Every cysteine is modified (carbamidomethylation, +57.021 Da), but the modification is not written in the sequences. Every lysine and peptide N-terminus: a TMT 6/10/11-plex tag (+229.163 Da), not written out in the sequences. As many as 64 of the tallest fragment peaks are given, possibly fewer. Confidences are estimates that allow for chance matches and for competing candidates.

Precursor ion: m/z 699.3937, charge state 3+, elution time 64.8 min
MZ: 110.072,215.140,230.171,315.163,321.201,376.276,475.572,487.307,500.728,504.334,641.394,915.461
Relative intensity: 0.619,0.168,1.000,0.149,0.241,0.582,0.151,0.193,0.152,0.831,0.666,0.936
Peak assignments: 110.072 (immonium H) | 215.140 (internal-LT) | 230.171 (cleaved tag) | 321.201 (y3^2+) | 376.276 (y1) | 487.307 (y2-17) | 504.334 (y2) | 641.394 (y3) | 915.461 (b7)
First choice: ILDDGGDLTNLVHQK (confidence 0.90)
Chemical formula: C86[13C]8H156N22[15N]2O29; Precursor mass error: -4.1 ppm; Share of listed intensity explained: 92%; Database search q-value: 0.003; Stretches of unproven order: I1-D7, L8-V12

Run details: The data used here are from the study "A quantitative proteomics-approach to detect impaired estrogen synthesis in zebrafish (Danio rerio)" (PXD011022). Biological source: Danio rerio. The sample: material: liver; time: 21 days exposure. Digested with trypsin. Acquired on Q Exactive.